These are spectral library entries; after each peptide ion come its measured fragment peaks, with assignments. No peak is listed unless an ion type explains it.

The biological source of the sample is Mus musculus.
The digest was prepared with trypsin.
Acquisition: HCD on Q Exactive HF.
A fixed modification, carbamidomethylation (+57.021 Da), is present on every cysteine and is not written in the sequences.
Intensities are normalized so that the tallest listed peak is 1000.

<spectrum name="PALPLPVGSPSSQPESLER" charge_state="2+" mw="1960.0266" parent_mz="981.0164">
<mzs>141.102 169.097 169.132 175.118 183.149 197.127 211.143 254.149 254.184 282.180 308.194 324.226 341.180 351.237 379.232 407.263 464.322 492.314 504.274 551.316 730.373 735.359 791.907 840.417 945.458 1129.546 1216.569 1273.598 1372.652 1469.718 1582.797 1679.858</mzs>
<intensities>225 873 214 164 304 122 246 76 36 521 74 38 148 111 431 65 167 183 97 37 223 399 37 29 35 429 111 427 78 1000 67 350</intensities>
<ion>"a2" "b2" "int PV-CO" "y1" "int LP-CO" "int PV" "int LP" "int PVG" "a3" "b3" "int PLP" "int LPL" "int PVGS" "a4" "b4" "int PLPV" "a5" "b5" "y4" "int PLPVGS" "y6" "y14²⁺" "y15²⁺" "y16²⁺" "y8" "y10" "y11" "y12" "y13" "y14" "y15" "y16"</ion>
</spectrum>
Estimated probability: 0.99

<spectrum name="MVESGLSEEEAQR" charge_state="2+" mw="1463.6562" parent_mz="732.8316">
<mzs>173.127 175.118 200.101 201.122 203.120 229.116 231.115 258.145 360.157 374.214 503.254 632.297 761.337 848.372 961.455 1018.474 1105.506 1216.536 1234.554</mzs>
<intensities>32 127 32 107 1000 35 325 31 53 57 53 133 152 452 61 237 416 107 337</intensities>
<ion>"int LS-CO" "y1" "int AQ" "int LS" "a2" "int VE" "b2" "int SGL" "b3" "y3" "y4" "y5" "y6" "y7" "y8" "y9" "y10" "y11-H2O" "y11"</ion>
</spectrum>
Estimated probability: 0.99

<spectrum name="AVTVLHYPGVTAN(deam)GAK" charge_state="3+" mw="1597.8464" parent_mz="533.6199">
<mzs>129.102 130.086 136.075 143.117 147.112 171.112 200.138 201.123 218.148 254.149 273.134 275.170 350.217 390.199 408.215 414.211 451.266 461.234 541.261 562.283 815.422 978.486</mzs>
<intensities>1000 179 190 792 264 229 110 286 64 82 140 172 319 111 59 116 183 95 100 169 685 206</intensities>
<ion>"y1-H2O" "y1-NH3" "immonium Y" "a2" "y1" "b2" "y2-H2O" "y2-NH3" "y2" "b3-H2O" "y6-NH3²⁺" "y3" "int VLH" "y4" "y9²⁺" "int LHY" "int TVLH" "y5" "int PGVTAN(deam)" "y6" "y9" "y10"</ion>
</spectrum>
Estimated probability: 0.99